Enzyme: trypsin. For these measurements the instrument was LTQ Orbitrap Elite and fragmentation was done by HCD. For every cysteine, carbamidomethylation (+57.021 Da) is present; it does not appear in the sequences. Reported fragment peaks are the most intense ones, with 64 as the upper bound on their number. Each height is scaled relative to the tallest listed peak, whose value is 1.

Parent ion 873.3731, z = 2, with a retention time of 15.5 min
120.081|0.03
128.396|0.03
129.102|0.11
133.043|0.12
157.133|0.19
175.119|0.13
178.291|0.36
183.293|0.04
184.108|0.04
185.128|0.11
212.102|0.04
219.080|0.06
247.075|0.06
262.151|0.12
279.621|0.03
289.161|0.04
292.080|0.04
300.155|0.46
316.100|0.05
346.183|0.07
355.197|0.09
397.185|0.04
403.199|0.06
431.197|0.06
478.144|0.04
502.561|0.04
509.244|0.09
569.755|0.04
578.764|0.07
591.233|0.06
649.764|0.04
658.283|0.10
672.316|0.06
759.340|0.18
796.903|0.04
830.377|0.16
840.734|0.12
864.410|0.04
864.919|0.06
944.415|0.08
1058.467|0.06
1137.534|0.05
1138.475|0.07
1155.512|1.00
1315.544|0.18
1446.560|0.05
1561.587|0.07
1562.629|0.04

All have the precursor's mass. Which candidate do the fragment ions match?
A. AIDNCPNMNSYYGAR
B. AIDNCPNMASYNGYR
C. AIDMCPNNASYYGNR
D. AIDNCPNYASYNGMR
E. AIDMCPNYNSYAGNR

Final answer: C, AIDMCPNNASYYGNR.

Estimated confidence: 99%
Peak identities: 175.119 (y1 +R) | 289.161 (y2 +N) | 346.183 (y3 +G) | 509.244 (y4 +Y) | 672.316 (y5 +Y) | 759.340 (y6 +S) | 830.377 (y7 +A) | 944.415 (y8 +N) | 1058.467 (y9 +N) | 1155.512 (y10 +P) | 1315.544 (y11 +C) | 658.283 (y11++) | 1561.587 (y13 +DM) | 185.128 (b2 +AI) | 300.155 (b3 +D) | 431.197 (b4 +M) | 591.233 (b5 +C) | 1138.475 (y10-NH3) | 569.755 (y10-NH3++) | 649.764 (y11-NH3++) | 157.133 (a2) | 403.199 (a4) | 184.108 (internal PN-CO) | 212.102 (internal PN) | 219.080 (internal DM-CO) | 247.075 (internal DM) | 292.080 (internal MC) | 397.185 (internal PNNA) | 133.043 (Imm-C(cam))